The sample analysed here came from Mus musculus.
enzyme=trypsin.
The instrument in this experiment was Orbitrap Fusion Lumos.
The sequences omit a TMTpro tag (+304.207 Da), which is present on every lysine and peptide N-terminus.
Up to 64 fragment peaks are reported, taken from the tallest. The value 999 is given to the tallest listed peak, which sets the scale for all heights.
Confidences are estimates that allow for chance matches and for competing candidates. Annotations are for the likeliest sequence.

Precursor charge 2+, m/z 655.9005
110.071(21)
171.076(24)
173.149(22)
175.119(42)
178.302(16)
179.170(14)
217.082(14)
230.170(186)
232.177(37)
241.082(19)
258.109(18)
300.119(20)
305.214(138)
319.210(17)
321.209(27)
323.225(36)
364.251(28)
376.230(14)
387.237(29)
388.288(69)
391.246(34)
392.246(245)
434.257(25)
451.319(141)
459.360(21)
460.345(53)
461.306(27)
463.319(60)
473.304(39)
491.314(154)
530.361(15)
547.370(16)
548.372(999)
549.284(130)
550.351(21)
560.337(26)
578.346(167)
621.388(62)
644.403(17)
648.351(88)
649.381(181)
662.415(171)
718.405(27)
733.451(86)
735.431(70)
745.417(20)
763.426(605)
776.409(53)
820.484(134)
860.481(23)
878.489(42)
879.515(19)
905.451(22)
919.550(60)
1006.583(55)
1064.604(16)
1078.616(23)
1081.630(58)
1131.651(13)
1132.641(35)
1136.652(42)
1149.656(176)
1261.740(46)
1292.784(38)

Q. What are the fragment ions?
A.
305.214,whole tag
364.251,a1
392.246,b1
451.319,y1
463.319,a2
473.304,b2-H2O
491.314,b2
530.361,y2-H2O
548.372,y2
550.351,a3
560.337,b3-H2O
578.346,b3
621.388,a4
644.403,y3-H2O
649.381,b4
662.415,y3
733.451,y4
735.431,a5
745.417,b5-H2O
763.426,b5
820.484,y5
860.481,b6
919.550,y6

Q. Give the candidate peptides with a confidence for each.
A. SVSANPK [0.99]

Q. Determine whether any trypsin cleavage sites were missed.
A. There are none.

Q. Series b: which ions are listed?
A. b1, b2, b3, b4, b5 and b6.